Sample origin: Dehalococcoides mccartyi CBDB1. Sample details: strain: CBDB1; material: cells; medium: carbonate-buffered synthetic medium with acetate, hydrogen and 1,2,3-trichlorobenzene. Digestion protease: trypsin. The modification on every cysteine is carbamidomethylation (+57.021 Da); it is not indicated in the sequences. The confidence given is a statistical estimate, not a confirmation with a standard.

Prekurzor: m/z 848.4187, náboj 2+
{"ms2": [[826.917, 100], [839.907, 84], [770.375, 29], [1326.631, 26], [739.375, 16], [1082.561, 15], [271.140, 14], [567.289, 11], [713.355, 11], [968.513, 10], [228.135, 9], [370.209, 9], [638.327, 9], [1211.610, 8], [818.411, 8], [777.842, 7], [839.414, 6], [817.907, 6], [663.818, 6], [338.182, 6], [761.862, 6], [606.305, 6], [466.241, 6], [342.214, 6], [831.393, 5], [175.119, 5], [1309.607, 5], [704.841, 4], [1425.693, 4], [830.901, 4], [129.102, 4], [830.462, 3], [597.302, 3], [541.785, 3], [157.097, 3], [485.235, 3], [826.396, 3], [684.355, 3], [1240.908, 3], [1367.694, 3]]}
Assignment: [Carbamyl]-LNVDENKTTATQYR [0.85]; none of these [0.15]
PTMs: carbamylation on the N-terminus | Elemental formula: C70H114N22O27 | Precursor mass error: +0.3 ppm | Explained intensity: 67% | Bonds covered: 12 of 13 | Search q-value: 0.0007 | From protein: Thioredoxin (trx, A0A916KM61) | Protein positions: 56-69 | Precursor neutral mass: 1694.823 Da | Order not fixed by the main ion series: K7-T8
Labelled peaks:
m/z 175.119: y1+
m/z 338.182: y2+
m/z 466.241: y3+
m/z 567.289: y4+
m/z 638.327: y5+
m/z 739.375: y6+
m/z 968.513: y8+
m/z 1082.561: y9+
m/z 541.785: y9++
m/z 1211.610: y10+
m/z 606.305: y10++
m/z 1326.631: y11+
m/z 663.818: y11++
m/z 1425.693: y12+
m/z 713.355: y12++
m/z 770.375: y13++
m/z 157.097: b1+
m/z 271.140: b2+
m/z 370.209: b3+
m/z 485.235: b4+
m/z 597.302: y10-H2O++
m/z 1309.607: y11-NH3+
m/z 704.841: y12-NH3++
m/z 761.862: y13-NH3++
m/z 129.102: a1+
m/z 342.214: a3+
m/z 839.414: precursor-H2O++
m/z 839.907: precursor-NH3++